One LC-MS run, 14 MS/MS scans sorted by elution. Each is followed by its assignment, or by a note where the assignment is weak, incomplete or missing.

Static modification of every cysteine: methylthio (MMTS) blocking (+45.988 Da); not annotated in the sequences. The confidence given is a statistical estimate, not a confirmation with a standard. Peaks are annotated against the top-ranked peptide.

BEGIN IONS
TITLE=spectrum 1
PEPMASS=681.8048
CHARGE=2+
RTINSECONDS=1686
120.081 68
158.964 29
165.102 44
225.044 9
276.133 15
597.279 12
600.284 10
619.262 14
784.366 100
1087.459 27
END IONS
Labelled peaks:
m/z 120.081: imm. F
m/z 276.133: b2
m/z 600.284: y5
m/z 784.366: y7
m/z 1087.459: y10
Possible peptides: {"FQSTDPSNSSHR": "90%"}
PTMs: none | Explained intensity: 67% | From protein: General negative regulator of transcription subunit 5 (NOT5, Q12514) | Species: Saccharomyces cerevisiae | Neutral mass: 1361.595 Da

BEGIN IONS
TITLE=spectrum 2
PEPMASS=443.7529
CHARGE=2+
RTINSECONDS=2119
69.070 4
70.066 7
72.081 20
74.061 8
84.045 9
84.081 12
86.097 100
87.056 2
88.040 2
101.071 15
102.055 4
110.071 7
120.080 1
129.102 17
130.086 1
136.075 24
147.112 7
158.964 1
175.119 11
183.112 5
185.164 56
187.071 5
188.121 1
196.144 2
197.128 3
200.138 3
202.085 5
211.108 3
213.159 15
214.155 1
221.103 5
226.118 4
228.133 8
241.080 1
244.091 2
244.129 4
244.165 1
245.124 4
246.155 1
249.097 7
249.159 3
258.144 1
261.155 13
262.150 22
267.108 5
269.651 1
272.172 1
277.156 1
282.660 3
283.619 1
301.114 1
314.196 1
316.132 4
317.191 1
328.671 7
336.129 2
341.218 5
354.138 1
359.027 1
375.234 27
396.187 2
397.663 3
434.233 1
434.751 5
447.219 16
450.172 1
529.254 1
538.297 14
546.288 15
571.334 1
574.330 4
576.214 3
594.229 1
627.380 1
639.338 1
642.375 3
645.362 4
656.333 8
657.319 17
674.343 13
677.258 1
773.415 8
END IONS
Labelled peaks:
m/z 72.081: imm. V
m/z 84.045: imm. E-H2O
m/z 84.081: imm. K-NH3
m/z 86.097: imm. L/I
m/z 87.056: imm. N
m/z 101.071: imm. Q
m/z 102.055: imm. E
m/z 129.102: y1-H2O
m/z 130.086: y1-NH3
m/z 147.112: y1
m/z 185.164: a2
m/z 187.071: int GE
m/z 200.138: int VQ-CO
m/z 213.159: b2
m/z 228.133: int VQ
m/z 244.091: int EN
m/z 244.129: y2-NH3
m/z 261.155: y2
m/z 301.114: int GEN
m/z 328.671: y6-H2O^2
m/z 341.218: b3
m/z 434.751: precursor-H2O^2
m/z 447.219: y4
m/z 546.288: y5
m/z 656.333: y6-H2O
m/z 657.319: y6-NH3
m/z 674.343: y6
m/z 773.415: y7
Possible peptides: {"IVQVGENK": "99%"}
PTMs: none | Explained intensity: 63% | From protein: Superoxide dismutase 1 copper chaperone (CCS1, P40202) | Species: Saccharomyces cerevisiae | Neutral mass: 885.491 Da

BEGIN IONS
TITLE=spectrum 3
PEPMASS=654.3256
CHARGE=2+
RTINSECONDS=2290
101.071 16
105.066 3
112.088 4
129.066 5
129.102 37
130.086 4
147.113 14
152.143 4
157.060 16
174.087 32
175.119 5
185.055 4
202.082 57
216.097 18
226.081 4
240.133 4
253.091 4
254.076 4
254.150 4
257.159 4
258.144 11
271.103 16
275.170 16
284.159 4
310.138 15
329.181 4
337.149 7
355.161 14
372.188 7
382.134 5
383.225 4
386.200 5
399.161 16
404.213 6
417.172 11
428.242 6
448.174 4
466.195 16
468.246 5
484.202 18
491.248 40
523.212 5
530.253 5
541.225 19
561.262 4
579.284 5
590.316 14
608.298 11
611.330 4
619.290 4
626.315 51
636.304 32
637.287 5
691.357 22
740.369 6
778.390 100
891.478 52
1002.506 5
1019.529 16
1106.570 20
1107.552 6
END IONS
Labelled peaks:
m/z 101.071: imm. Q
m/z 129.102: y1-H2O
m/z 130.086: y1-NH3
m/z 147.113: y1
m/z 174.087: a2
m/z 185.055: b2-NH3
m/z 202.082: b2
m/z 216.097: int SQ
m/z 257.159: y2-H2O
m/z 258.144: y2-NH3
m/z 271.103: b3-H2O
m/z 275.170: y2
m/z 329.181: int SQI
m/z 386.200: y3-H2O
m/z 399.161: b4-H2O
m/z 404.213: y3
m/z 417.172: b4
m/z 491.248: y4
m/z 530.253: b5
m/z 590.316: y5
m/z 691.357: y6
m/z 778.390: y7
m/z 891.478: y8
m/z 1002.506: y9-NH3
m/z 1019.529: y9
m/z 1106.570: y10
Possible peptides: {"NSSQISTVSEQK": "99%"}
PTMs: none | Explained intensity: 64% | From protein: Protein NBA1 (NBA1, Q08229) | Species: Saccharomyces cerevisiae | Neutral mass: 1306.637 Da

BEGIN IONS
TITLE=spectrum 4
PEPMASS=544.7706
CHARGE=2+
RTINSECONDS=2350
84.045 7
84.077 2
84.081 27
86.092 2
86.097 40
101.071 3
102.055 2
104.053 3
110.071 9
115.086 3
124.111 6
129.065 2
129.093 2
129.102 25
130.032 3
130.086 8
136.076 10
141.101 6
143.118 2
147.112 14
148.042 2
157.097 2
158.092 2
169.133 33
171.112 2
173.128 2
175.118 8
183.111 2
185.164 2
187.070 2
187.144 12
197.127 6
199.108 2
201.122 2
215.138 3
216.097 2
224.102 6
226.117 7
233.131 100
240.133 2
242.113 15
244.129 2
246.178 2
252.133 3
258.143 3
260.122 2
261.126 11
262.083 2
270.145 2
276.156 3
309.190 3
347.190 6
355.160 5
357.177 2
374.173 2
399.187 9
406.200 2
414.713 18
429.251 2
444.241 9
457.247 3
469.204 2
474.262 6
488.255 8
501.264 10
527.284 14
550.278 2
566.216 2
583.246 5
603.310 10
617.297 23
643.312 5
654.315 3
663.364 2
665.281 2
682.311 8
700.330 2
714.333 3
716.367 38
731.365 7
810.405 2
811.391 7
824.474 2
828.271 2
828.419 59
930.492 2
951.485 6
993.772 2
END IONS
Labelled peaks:
m/z 84.045: imm. E-H2O
m/z 84.081: imm. K-NH3
m/z 86.097: imm. L/I
m/z 101.071: imm. Q
m/z 102.055: imm. E
m/z 104.053: imm. M
m/z 129.102: y1-H2O
m/z 130.086: y1-NH3
m/z 147.112: y1
m/z 197.127: b2-CH4SO
m/z 226.117: int PQ
m/z 233.131: a2
m/z 246.178: y2
m/z 261.126: b2
m/z 355.160: int PQE
m/z 357.177: y6-H2O^2
m/z 406.200: y7-NH3^2
m/z 414.713: y7^2
m/z 469.204: int PQEN
m/z 474.262: y4
m/z 583.246: int PQENN
m/z 603.310: y5
m/z 682.311: int PQENNV
m/z 714.333: y6-NH3
m/z 731.365: y6
m/z 810.405: y7-H2O
m/z 811.391: y7-NH3
m/z 828.419: y7
Possible peptides: {"M(ox)LPQENNVK": "90%"}
PTMs: oxidation on M1 | Explained intensity: 55% | From protein: Alpha N-terminal protein methyltransferase 1 (TAE1, P38340) | Species: Saccharomyces cerevisiae | Neutral mass: 1087.527 Da

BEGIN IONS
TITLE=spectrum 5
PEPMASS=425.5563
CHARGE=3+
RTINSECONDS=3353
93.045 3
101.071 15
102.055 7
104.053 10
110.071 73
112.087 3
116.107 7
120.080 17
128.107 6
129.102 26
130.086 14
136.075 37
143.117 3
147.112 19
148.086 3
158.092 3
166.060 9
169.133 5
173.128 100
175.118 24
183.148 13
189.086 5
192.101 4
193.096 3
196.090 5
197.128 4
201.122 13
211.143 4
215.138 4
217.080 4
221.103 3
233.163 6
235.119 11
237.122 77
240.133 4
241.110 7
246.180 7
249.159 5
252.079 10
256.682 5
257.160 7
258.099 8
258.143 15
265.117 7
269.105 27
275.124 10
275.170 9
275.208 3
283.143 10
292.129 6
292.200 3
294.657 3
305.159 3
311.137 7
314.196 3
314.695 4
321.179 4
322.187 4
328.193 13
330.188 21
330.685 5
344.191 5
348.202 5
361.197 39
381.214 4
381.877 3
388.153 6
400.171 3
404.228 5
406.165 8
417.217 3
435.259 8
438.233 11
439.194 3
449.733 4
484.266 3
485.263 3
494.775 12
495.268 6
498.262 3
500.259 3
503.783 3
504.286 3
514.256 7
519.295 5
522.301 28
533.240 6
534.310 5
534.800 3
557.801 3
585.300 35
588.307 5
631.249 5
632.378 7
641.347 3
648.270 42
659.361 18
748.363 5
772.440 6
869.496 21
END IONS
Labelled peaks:
m/z 104.053: imm. M
m/z 110.071: imm. H
m/z 112.087: imm. R-NH3
m/z 120.080: imm. F
m/z 158.092: y1-NH3
m/z 175.118: y1
m/z 241.110: a2
m/z 269.105: b2
m/z 305.159: y2-NH3
m/z 321.179: y5-H2O^2
m/z 322.187: y2
m/z 330.188: y5^2
m/z 348.202: int HPL
m/z 381.877: y9^3
m/z 388.153: b3-H2O
m/z 406.165: b3
m/z 435.259: y7^2
m/z 485.263: int HHPL
m/z 494.775: y8-H2O^2
m/z 495.268: y8-NH3^2
m/z 503.783: y8^2
m/z 504.286: y4-H2O
m/z 522.301: y4
m/z 641.347: y5-H2O
m/z 659.361: y5
m/z 772.440: y6
m/z 869.496: y7
Possible peptides: {"MHHPLHSLFR": "99%"}
PTMs: none | Explained intensity: 30% | From protein: Lanosterol 14-alpha demethylase CYP51 (ERG11, P10614) | Species: Saccharomyces cerevisiae | Neutral mass: 1273.647 Da

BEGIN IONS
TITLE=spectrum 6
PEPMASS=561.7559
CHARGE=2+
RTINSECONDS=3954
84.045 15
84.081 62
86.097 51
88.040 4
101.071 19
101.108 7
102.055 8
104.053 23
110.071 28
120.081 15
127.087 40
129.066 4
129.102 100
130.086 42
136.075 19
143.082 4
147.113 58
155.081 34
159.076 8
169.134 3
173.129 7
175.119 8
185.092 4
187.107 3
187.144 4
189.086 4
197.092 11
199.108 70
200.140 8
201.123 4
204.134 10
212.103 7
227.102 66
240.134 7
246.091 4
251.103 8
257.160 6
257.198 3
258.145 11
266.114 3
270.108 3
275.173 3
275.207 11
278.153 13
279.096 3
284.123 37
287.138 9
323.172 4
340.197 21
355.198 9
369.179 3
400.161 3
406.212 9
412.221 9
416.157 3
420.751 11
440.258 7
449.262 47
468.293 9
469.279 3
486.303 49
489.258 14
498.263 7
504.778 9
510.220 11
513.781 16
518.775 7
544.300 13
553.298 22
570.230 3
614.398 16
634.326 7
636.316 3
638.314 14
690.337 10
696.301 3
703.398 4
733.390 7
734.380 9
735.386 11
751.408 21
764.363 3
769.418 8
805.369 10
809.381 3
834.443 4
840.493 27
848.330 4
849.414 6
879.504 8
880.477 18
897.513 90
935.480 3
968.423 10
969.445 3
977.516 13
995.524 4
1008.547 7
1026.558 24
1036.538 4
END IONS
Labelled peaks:
m/z 84.045: imm. Q-NH3
m/z 84.081: imm. K-NH3
m/z 88.040: imm. D
m/z 101.071: imm. Q
m/z 101.108: imm. K
m/z 104.053: imm. M
m/z 110.071: imm. H
m/z 120.081: imm. F
m/z 127.087: a2
m/z 129.102: y1-H2O
m/z 130.086: y1-NH3
m/z 136.075: imm. Y
m/z 147.113: y1
m/z 155.081: b2
m/z 257.160: y2-H2O
m/z 258.145: y2-NH3
m/z 275.173: y2
m/z 400.161: int DHF
m/z 406.212: y3
m/z 416.157: int YDH
m/z 570.230: b5
m/z 690.337: y5
m/z 805.369: y6
m/z 848.330: b7
m/z 968.423: y7
Possible peptides: {"GPYDHFMQK": "99%"}
PTMs: none | Explained intensity: 35% | From protein: Glutamine--fructose-6-phosphate aminotransferase [isomerizing] (GFA1, P14742) | Species: Saccharomyces cerevisiae | Neutral mass: 1121.497 Da
Probably co-isolated: STTTVLDMQK (2+, m/z 562.29): b2 189.086, y5 634.326, y6 733.390, y7 834.443, y8 935.480, y9 1036.538

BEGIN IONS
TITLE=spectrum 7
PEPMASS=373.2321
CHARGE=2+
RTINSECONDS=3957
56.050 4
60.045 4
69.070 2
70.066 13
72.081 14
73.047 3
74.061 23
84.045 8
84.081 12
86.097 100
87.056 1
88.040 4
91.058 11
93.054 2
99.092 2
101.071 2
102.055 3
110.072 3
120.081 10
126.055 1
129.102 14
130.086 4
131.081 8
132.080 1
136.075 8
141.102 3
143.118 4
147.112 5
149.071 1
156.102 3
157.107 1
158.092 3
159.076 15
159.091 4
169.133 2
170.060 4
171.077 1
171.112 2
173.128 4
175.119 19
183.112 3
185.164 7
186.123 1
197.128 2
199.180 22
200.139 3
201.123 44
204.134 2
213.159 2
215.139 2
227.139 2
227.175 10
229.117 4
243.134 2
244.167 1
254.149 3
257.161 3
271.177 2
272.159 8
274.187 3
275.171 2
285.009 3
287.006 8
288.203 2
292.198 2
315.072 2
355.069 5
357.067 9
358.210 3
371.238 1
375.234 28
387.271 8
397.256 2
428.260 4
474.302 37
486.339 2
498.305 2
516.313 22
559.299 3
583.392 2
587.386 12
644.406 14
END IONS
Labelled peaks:
m/z 60.045: a1
m/z 72.081: imm. V
m/z 86.097: imm. L/I
m/z 131.081: int AS-CO
m/z 157.107: y1-H2O
m/z 158.092: y1-NH3
m/z 159.076: int AS
m/z 173.128: a2
m/z 175.119: y1
m/z 183.112: b2-H2O
m/z 185.164: int LV-CO
m/z 201.123: b2
m/z 213.159: int LV
m/z 244.167: a3
m/z 254.149: b3-H2O
m/z 257.161: y2-NH3
m/z 272.159: b3
m/z 274.187: y2
m/z 387.271: y3
m/z 474.302: y4
Possible peptides: {"SLASLVR": "95%"}
PTMs: none | Explained intensity: 46% | From protein: Frataxin homolog, mitochondrial (YFH1, Q07540) | Species: Saccharomyces cerevisiae | Neutral mass: 744.450 Da

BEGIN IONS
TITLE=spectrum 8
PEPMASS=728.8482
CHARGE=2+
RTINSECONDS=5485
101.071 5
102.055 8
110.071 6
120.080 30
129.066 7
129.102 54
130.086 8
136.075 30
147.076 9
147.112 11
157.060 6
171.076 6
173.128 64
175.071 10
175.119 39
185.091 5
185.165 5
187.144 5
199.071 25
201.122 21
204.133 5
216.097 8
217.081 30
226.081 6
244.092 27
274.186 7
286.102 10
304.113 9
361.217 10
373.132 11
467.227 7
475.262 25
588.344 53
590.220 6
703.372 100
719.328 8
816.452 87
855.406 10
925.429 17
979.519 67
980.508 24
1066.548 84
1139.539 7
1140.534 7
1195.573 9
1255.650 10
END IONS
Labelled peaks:
m/z 102.055: imm. E
m/z 136.075: imm. Y
m/z 147.076: a2
m/z 157.060: b2-H2O
m/z 175.071: b2
m/z 175.119: y1
m/z 199.071: int SE-H2O
m/z 217.081: int SE
m/z 244.092: b3-H2O
m/z 274.186: y2
m/z 286.102: int SSE-H2O
m/z 304.113: int SSE
m/z 361.217: y3
m/z 373.132: b4-H2O
m/z 475.262: y4
m/z 588.344: y5
m/z 703.372: y6
m/z 816.452: y7
m/z 979.519: y8
m/z 1066.548: y9
Possible peptides: {"SSSESYIDLNSVR": "99%"}
PTMs: none | Explained intensity: 65% | From protein: MAP kinase kinase MKK1/SSP32 (MKK1, P32490) | Species: Saccharomyces cerevisiae | Neutral mass: 1455.682 Da

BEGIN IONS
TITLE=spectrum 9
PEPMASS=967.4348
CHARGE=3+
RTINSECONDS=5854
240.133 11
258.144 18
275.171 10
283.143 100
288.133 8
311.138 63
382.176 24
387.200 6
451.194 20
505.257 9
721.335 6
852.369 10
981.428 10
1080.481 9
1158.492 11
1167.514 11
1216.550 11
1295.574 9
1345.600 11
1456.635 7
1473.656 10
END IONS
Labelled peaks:
m/z 258.144: y2-NH3
m/z 275.171: y2
m/z 283.143: a2
m/z 311.138: b2
m/z 382.176: b3
m/z 451.194: b4-H2O
m/z 505.257: y4
m/z 721.335: y6
m/z 852.369: y7
m/z 981.428: y8
m/z 1080.481: y9
m/z 1158.492: y20-NH3^2
m/z 1216.550: y21^2
m/z 1295.574: y23^2
m/z 1345.600: y11
m/z 1456.635: y12-NH3
m/z 1473.656: y12
Possible peptides: {"YFASVEEENSATVQHQVEMSETEQK": "90%"}
PTMs: none | Explained intensity: 90% | From protein: Myosin-2 (MYO2, P19524) | Species: Saccharomyces cerevisiae | Neutral mass: 2899.283 Da

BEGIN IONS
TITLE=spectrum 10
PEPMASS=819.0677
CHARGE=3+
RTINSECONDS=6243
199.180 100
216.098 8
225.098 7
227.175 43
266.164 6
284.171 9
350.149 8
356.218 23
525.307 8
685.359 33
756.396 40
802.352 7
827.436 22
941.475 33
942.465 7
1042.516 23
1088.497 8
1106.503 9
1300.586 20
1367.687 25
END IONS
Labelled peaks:
m/z 199.180: a2
m/z 216.098: int TN
m/z 225.098: int HS
m/z 227.175: b2
m/z 284.171: y2
m/z 356.218: b3
m/z 685.359: y6
m/z 756.396: y7
m/z 827.436: y8
m/z 941.475: y9
m/z 1042.516: y10
m/z 1088.497: b9
m/z 1106.503: y20-NH3^2
m/z 1300.586: b11
m/z 1367.687: y13
Possible peptides: {"LIEMVYDHSPDITNAASSNLHK": "90%"}
PTMs: none | Explained intensity: 92% | From protein: Serine/threonine-protein kinase BUR1 (SGV1, P23293) | Species: Saccharomyces cerevisiae | Neutral mass: 2454.181 Da

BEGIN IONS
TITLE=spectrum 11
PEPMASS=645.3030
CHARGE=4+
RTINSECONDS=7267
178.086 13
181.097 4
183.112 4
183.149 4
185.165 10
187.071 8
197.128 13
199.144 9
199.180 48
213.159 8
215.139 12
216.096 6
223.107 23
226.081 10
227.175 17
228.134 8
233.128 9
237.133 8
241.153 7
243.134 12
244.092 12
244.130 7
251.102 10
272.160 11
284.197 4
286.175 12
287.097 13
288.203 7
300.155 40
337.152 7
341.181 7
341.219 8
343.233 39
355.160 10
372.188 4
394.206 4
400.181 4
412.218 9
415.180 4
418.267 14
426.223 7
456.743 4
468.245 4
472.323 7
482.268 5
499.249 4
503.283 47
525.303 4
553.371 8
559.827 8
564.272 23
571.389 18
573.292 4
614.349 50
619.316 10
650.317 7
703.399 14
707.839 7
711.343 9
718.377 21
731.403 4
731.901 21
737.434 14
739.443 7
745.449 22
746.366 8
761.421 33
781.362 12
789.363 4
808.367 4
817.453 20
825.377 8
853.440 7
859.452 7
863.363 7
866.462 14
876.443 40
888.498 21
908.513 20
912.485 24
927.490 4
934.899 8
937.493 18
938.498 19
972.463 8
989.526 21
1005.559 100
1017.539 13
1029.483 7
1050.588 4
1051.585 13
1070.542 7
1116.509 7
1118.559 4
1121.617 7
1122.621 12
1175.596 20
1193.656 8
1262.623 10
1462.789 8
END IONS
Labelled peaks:
m/z 287.097: b3
m/z 372.188: a4
m/z 400.181: b4
m/z 426.223: y3
m/z 456.743: y7^2
m/z 499.249: b5
m/z 573.292: y4
m/z 650.317: y11^2
m/z 863.363: y14^2
m/z 912.485: y7
m/z 1070.542: y9
Possible peptides: {"GDNIVVLAACYNNDGTPNKFNHR": "90%"}
PTMs: only the fixed ones | Explained intensity: 6% | From protein: Glutamine synthetase (GLN1, P32288) | Species: Saccharomyces cerevisiae | Neutral mass: 2577.183 Da

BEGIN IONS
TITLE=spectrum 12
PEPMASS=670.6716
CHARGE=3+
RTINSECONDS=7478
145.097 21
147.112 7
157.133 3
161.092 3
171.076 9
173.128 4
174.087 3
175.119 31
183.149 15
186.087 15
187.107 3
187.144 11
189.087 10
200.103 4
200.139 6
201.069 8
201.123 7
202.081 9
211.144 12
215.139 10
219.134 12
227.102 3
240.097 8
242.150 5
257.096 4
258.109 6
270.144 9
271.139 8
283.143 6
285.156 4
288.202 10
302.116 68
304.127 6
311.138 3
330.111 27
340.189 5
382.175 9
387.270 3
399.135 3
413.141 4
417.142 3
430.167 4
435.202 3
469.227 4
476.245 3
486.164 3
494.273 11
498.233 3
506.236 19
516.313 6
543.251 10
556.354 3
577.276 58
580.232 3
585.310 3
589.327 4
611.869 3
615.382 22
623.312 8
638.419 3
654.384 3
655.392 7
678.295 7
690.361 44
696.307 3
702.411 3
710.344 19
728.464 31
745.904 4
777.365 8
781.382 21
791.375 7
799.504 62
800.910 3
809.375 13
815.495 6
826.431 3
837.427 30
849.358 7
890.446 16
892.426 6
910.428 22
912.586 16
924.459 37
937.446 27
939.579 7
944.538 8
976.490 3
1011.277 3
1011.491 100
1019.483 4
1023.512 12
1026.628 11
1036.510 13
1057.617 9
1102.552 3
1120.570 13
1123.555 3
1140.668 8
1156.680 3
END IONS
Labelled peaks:
m/z 175.119: y1
m/z 494.273: y4
m/z 585.310: b5-CH4SO
m/z 623.312: y5
m/z 710.344: y6
m/z 777.365: b6
m/z 781.382: y7
m/z 890.446: b7
m/z 892.426: y8-H2O
m/z 910.428: y8
m/z 1023.512: y9
m/z 1102.552: y10-H2O
m/z 1120.570: y10
Possible peptides: {"MKEM(ox)IQLPLEASETFAR": "65%", "M(ox)KEMIQLPLEASETFAR": "25%"}
From protein: ATPase family gene 2 protein (AFG2, P32794) | Species: Saccharomyces cerevisiae | Neutral mass: 2008.993 Da

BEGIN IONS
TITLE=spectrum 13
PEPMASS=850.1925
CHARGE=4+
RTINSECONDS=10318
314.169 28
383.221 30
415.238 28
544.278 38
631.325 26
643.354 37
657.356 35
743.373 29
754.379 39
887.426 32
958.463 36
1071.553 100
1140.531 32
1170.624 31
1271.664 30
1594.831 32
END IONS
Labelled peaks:
m/z 314.169: int IAE
m/z 383.221: y3
m/z 415.238: b4
m/z 544.278: b5
m/z 657.356: b6
m/z 887.426: y7
m/z 958.463: y8
m/z 1071.553: y9
m/z 1170.624: y10
m/z 1271.664: y11
Possible peptides: {"VMIAEIPTLAIDSVEVETNTTVLADEFIAHR": "90%"}
PTMs: none | Explained intensity: 67% | From protein: DNA-directed RNA polymerase II subunit RPB3 (RPB3, P16370) | Species: Saccharomyces cerevisiae | Neutral mass: 3396.741 Da

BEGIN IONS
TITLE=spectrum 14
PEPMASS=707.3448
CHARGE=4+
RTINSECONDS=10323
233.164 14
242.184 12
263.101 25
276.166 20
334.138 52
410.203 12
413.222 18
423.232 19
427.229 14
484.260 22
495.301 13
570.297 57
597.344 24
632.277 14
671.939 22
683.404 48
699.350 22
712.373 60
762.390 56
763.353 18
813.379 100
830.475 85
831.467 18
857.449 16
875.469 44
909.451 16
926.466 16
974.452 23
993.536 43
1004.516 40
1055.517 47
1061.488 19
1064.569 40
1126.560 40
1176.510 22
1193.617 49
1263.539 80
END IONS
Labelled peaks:
m/z 242.184: b2
m/z 334.138: int FDA
m/z 413.222: y3
m/z 423.232: int IATH
m/z 484.260: y4
m/z 597.344: y5
m/z 632.277: y11^2
m/z 712.373: y6
m/z 857.449: b7
m/z 974.452: y8
m/z 1004.516: b8
m/z 1061.488: y9
m/z 1176.510: y10
m/z 1263.539: y11
Possible peptides: {"LKPENFQFIFDAISDSCIDIATHR": "90%"}
PTMs: only the fixed ones | Explained intensity: 34% | From protein: Pumilio homology domain family member 4 (PUF4, P25339) | Species: Saccharomyces cerevisiae | Neutral mass: 2825.350 Da

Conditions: This one is from Saccharomyces cerevisiae. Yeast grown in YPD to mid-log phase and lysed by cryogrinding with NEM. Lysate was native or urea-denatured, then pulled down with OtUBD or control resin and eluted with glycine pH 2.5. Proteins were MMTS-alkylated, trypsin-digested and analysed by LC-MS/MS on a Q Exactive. Sample conditions: material: whole cell lysate, affinity pulldown eluate; medium: YPD; time: mid-exponential phase. The peptides result from digestion with trypsin. Measured on Q Exactive.